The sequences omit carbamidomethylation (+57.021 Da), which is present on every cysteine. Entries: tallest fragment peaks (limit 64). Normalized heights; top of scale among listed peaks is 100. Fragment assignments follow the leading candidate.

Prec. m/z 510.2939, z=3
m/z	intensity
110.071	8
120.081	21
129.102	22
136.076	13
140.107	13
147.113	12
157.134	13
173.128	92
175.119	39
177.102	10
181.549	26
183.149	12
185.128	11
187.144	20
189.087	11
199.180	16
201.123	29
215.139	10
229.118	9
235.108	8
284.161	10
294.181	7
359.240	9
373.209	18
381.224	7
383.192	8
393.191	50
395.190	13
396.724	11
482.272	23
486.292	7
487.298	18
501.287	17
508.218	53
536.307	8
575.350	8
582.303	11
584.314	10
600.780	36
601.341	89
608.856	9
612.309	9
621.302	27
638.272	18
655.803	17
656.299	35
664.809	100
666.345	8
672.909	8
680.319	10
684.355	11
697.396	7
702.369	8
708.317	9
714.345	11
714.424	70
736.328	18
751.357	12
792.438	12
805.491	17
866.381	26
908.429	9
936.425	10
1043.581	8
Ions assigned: 175.119: y1; 359.240: y2; 487.298: y3; 601.341: y4; 714.424: y5; 1043.581: y8; 189.087: b2; 373.209: b4; 486.292: b5; 702.369: b7; 584.314: y4-NH3; 697.396: y5-NH3; 284.161: b3-H2O; 684.355: b7-H2O
Proposed sequence: TSIAIDTIINQK[Propionyl]R
Confidence: good
Alternative assignments: n/a
Theoretical neutral mass: 1527.8621 Da; Mass error: -1.4 ppm; Cleavages seen: 9 of 12; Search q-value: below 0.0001; Source protein: ATP synthase F(1) complex subunit alpha, mitochondrial (ATP5F1A, P25705); Species: Homo sapiens; Order not shown by the fragments: T1-S2, I3-A4, D6-T7

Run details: Species in the dataset: Escherichia coli and Homo sapiens. The sample: strain: A549; material: cells; treatment: 4% formaldehyde fixation; dose: 1 mM labeling reagent; time: 30 min labeling; medium: Ham's F-12K with 10% FBS. Proteolysis was carried out with trypsin. Precursors were fragmented using HCD; instrument: Orbitrap Eclipse.